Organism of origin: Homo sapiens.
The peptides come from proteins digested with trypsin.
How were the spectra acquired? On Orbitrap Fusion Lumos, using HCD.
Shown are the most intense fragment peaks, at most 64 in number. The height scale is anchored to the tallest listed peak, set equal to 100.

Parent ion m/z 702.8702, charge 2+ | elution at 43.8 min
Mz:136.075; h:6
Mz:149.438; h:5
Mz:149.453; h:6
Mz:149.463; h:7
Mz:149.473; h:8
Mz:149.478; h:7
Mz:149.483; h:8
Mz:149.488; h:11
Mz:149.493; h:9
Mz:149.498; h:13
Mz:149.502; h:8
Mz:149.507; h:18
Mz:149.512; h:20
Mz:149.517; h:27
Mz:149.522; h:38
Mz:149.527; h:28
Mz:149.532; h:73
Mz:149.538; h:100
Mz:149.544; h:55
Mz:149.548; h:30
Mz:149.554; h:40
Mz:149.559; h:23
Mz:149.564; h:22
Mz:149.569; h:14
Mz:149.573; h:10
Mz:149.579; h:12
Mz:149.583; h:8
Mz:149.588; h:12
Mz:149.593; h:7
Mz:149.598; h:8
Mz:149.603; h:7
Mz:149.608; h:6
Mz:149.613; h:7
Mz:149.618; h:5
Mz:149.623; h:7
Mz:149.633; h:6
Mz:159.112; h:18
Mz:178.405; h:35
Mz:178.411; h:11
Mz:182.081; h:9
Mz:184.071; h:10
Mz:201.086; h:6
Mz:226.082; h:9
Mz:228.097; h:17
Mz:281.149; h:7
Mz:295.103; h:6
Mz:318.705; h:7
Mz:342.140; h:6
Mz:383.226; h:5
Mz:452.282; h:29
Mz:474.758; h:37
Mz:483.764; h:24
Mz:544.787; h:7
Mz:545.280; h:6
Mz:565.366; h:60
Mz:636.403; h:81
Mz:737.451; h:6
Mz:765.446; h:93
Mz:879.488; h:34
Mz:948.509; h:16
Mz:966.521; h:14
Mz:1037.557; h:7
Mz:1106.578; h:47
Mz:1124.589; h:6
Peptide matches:
* [TMTpro]-FLAENSASVY: 99%
Mods: a TMTpro tag on the N-terminus; Chemical formula: C58[13C]7H98N12[15N]2O20; Share of listed intensity explained: 32%; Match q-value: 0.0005; Source protein: Cullin-3 (CUL3, Q13618); Residues: 224-233; Species: Homo sapiens; Neutral mass: 1403.726 Da; Peptide ends: one end was not made by the enzyme
Assigned peaks: y1 +Y at 182.081, y2 +V at 281.149, b1 +[TMTpro]-F at 452.282, b2 +L at 565.366, b3 +A at 636.403, b4 +E at 765.446, b5 +N at 879.488, b6 +S at 966.521, b7 +A at 1037.557, b8 +S at 1124.589, b6-H2O at 948.509, b8-H2O at 1106.578, a4 at 737.451, Y immonium at 136.075